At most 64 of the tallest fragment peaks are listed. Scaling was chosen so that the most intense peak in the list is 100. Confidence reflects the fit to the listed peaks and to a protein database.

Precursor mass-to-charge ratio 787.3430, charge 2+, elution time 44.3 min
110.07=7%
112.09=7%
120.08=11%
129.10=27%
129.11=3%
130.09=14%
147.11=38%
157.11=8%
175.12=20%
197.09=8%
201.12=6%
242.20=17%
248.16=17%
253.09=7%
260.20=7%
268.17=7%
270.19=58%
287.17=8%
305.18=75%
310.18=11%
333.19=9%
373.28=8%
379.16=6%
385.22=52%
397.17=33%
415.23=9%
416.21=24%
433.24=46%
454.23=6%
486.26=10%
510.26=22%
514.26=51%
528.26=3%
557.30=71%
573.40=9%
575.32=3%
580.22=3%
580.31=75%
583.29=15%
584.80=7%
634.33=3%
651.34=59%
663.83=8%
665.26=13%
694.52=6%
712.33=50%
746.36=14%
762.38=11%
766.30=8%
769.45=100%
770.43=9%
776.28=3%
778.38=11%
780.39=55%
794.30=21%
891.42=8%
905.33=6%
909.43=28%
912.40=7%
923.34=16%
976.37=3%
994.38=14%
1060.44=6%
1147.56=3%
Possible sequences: {"RLDEC[+47.9847]EEAFQGTK": "90%"}
Intensity explained: 61%; Backbone bonds with an ion: 11 of 12; Protein match: Proteasome activator complex subunit 3 (PSME3, P61289); Precursor neutral mass: 1572.671 Da; Order not fixed by the main ion series: R1-L2
What each peak is: 112.09 (Imm-R-NH3) | 120.08 (Imm-F) | 129.10 (y1-H2O) | 129.11 (a1) | 130.09 (y1-NH3) | 147.11 (y1) | 242.20 (a2) | 248.16 (y2) | 270.19 (b2) | 287.17 (y3-H2O) | 305.18 (y3) | 385.22 (b3) | 415.23 (y4-H2O) | 416.21 (y4-NH3) | 433.24 (y4) | 486.26 (a4) | 514.26 (b4) | 580.31 (y5) | 651.34 (y6) | 665.26 (b5) | 762.38 (y7-H2O) | 766.30 (a6) | 776.28 (b6-H2O) | 780.39 (y7) | 794.30 (b6) | 891.42 (y8-H2O) | 905.33 (b7-H2O) | 909.43 (y8) | 923.34 (b7) | 976.37 (b8-H2O) | 994.38 (b8)

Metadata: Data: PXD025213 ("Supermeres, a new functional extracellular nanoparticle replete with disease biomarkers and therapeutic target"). Sample: Homo sapiens. The peptides result from digestion with trypsin. Instrument: Q Exactive Plus; fragmentation: HCD.